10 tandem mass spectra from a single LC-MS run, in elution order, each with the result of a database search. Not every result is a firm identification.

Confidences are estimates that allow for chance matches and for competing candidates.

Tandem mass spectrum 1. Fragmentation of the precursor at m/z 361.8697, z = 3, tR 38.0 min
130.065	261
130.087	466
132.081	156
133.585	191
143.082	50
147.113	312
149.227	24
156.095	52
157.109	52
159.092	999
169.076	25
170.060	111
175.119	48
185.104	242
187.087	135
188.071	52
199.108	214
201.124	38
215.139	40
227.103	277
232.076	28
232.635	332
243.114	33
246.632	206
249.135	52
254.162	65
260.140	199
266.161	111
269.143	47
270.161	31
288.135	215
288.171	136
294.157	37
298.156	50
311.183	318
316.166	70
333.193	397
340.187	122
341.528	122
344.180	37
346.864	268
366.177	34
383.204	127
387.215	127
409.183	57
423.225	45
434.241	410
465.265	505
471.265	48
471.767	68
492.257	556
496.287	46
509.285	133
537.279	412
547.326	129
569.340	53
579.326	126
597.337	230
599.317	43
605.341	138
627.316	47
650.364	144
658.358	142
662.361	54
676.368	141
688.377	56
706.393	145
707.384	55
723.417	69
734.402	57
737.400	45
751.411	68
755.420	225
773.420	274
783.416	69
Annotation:
147.11	y1
547.33	y5
676.37	y6
773.42	y7
387.22	y7^2
311.18	b3
156.10	b3^2
537.28	b5
269.14	b5^2
130.09	y1-NH3
658.36	y6-H2O
294.16	b3-NH3
260.14	b5-H2O^2
509.29	a5
627.32	int(PT[+27.9949]FPGV)
Peptide call: GRPPT[+27.9949]FPGVK [long shot, 30%]; else other [likely, 70%]

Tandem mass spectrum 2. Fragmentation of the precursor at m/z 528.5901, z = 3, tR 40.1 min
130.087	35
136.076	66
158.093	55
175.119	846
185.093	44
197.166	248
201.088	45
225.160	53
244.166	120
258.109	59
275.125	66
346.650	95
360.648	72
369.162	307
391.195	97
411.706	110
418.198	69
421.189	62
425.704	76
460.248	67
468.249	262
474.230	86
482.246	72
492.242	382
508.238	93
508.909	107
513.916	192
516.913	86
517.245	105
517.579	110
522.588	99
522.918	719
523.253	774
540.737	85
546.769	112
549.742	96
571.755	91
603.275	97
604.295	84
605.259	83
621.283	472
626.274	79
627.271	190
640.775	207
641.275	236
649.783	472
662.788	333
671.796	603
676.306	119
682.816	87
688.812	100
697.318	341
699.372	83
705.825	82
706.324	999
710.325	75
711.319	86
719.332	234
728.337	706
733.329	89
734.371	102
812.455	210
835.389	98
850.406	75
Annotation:
175.12	y1
391.20	y3
492.24	y4
621.28	y5
734.37	y6
571.76	y9^2
671.80	y11^2
728.34	y12^2
369.16	b6^2
850.41	b7
425.70	b7^2
482.25	b8^2
546.77	b9^2
158.09	y1-NH3
474.23	y4-H2O
603.28	y5-H2O
627.27	y10-H2O^2
662.79	y11-H2O^2
719.33	y12-H2O^2
225.16	b2-NH3
360.65	b6-NH3^2
522.59	p-H2O^3
522.92	p-NH3^3
201.09	int(AE)
258.11	int(EQ)
523.25	p-NH3^3+i
Peptide call: KLAEQELIETSER + a calcium ion in place of two protons (+37.947 Da) (site open) [very likely, 90%]

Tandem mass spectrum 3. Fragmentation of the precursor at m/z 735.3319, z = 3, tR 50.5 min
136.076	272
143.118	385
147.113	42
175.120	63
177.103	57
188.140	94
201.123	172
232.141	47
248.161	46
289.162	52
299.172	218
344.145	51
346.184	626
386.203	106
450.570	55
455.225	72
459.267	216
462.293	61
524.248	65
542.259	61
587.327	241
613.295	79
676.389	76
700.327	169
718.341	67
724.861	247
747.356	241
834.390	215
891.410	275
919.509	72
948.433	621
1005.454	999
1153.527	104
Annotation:
175.12	y1
232.14	y2
289.16	y3
346.18	y4
459.27	y5
587.33	y6
747.36	y7
834.39	y8
891.41	y9
948.43	y10
1005.45	y11
299.17	b2
386.20	b3
718.34	b7
455.23	b4-H2O
542.26	b5-H2O
613.30	b6-H2O
700.33	b7-H2O
143.12	a1
136.08	immonium Y
Peptide call: [+57.0215]-LQSSSASYGGGFGGGSC[+57.0215]QLGGGR [likely, 70%]; else other [long shot, 30%]

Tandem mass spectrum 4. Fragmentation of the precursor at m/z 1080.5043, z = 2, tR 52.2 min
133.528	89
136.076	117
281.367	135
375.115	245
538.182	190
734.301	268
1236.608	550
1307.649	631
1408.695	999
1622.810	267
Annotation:
1236.61	y12
1307.65	y13
1408.70	y14
1622.81	y16
375.12	b4
538.18	b5
734.30	b7-H2O
136.08	immonium Y
Peptide call: DSGDYTITAENSSGSK[+27.9949]SATIK [long shot, 35%]; else other [likely, 65%]

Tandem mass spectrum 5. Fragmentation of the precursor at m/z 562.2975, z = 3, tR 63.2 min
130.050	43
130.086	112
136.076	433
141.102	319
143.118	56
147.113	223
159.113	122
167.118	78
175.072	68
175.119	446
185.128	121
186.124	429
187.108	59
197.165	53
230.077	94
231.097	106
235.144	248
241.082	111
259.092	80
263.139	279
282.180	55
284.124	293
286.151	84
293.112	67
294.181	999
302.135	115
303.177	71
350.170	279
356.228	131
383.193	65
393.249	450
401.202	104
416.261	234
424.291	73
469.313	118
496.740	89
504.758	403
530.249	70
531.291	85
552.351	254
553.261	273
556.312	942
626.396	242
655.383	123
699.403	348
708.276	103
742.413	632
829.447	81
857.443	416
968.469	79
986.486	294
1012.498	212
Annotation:
147.11	y1
294.18	y2
393.25	y3
556.31	y4
655.38	y5
742.41	y6
857.44	y7
986.49	y8
186.12	b1
356.23	b3
469.31	b4
699.40	b6
130.09	y1-NH3
968.47	y8-H2O
282.18	b2-NH3
141.10	b2-H2O^2
552.35	b5-H2O
1012.50	b9-H2O
159.11	int(SV-CO)
187.11	int(SV)
231.10	int(TE)
235.14	int(VY-CO)
241.08	int(EE-H2O)
259.09	int(EE)
263.14	int(VY)
284.12	int(DSV-H2O)
302.14	int(DSV)
350.17	int(SVY)
401.20	int(GLTE)
136.08	immonium Y
Peptide call: [+57.0215]-KLGLTEEDSVYVFK [very likely, 85%]; else other [long shot, 15%]
Formula: C77H121N17O25
Calculated monoisotopic mass: 1683.8720 Da
Intensity explained: 74%
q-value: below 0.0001
Order not shown by the fragments: L2-G3, T5-E6

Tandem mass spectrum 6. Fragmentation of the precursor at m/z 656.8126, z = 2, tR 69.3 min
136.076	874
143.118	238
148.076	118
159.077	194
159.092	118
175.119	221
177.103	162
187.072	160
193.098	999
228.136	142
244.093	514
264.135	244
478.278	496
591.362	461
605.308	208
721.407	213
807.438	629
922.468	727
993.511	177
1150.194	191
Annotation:
175.12	y1
478.28	y3
591.36	y4
807.44	y6
922.47	y7
187.07	b2
244.09	b3
159.08	a2
Peptide call: DAGFDSEIFK[+27.9949]R [very likely, 90%]
Formula: C58H85N15O20
Calculated monoisotopic mass: 1311.6095 Da
Intensity explained: 48%
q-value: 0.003
Order not shown by the fragments: D1-A2, S6-E7, F9-K10

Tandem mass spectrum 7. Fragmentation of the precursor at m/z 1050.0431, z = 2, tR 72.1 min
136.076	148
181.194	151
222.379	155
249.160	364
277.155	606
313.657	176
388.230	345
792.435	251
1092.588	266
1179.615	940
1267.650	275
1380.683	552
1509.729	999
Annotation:
388.23	y3
792.44	y7
1092.59	y10
1179.62	y11
1380.68	y13
1509.73	y14
277.16	b2
249.16	a2
136.08	immonium Y
Peptide call: YILTVENSSGSK[+27.9949]SAFVNVR [toss-up, 40%]; else other [toss-up, 60%]

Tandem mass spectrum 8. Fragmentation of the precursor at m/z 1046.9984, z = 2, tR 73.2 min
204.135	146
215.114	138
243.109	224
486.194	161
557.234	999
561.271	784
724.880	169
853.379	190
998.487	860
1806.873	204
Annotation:
204.14	y2
561.27	y5
853.38	y7
243.11	b2
486.19	b4
557.23	b5
215.11	a2
Peptide call: [+57.0215]-NAENAIEALKEYEPEMGK [toss-up, 40%]; else other [toss-up, 60%]

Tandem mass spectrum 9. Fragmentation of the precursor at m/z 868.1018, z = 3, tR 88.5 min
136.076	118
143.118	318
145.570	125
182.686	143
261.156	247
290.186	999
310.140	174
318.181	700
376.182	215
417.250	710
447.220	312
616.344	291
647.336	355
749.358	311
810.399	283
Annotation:
261.16	y2
376.18	y3
447.22	y4
647.34	y6
810.40	y7
318.18	b2
417.25	b3
616.34	b6
143.12	a1
290.19	a2
136.08	immonium Y
Peptide call: [+57.0215]-IFVAAGVTDTGLTSSSEVYSIADNK [toss-up, 40%]; else other [toss-up, 60%]

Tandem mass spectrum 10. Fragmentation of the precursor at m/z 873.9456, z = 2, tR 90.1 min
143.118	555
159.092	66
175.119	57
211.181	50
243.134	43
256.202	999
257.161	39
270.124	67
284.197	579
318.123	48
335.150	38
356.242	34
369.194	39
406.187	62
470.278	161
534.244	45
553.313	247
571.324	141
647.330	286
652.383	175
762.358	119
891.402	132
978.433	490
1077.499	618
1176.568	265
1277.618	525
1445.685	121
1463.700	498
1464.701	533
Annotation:
175.12	y1
335.15	y2
406.19	y3
534.24	y4
647.33	y5
762.36	y6
891.40	y7
978.43	y8
1077.50	y9
1176.57	y10
1277.62	y11
1463.70	y12
284.20	b2
470.28	b3
571.32	b4
318.12	y2-NH3
1445.69	y12-H2O
553.31	b4-H2O
652.38	b5-H2O
143.12	a1
256.20	a2
159.09	immonium W
1464.70	y12+i
Peptide call: [+57.0215]-LLWTVVSEDIQAC[+57.0215]R [likely, 65%]; else other [long shot, 35%]

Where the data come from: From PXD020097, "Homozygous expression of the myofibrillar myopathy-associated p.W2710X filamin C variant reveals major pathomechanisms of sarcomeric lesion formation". Organism: Mus musculus. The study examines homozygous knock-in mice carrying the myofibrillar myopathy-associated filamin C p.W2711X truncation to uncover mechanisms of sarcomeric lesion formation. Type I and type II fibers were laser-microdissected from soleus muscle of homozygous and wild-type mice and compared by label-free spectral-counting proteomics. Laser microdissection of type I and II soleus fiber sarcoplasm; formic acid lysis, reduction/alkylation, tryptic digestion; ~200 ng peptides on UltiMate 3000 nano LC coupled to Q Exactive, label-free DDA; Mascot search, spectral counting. Recorded for this sample: material: soleus muscle fiber sarcoplasm, laser-microdissected; extract: tryptic digest. Cleavage enzyme: trypsin. Instrument | Q Exactive.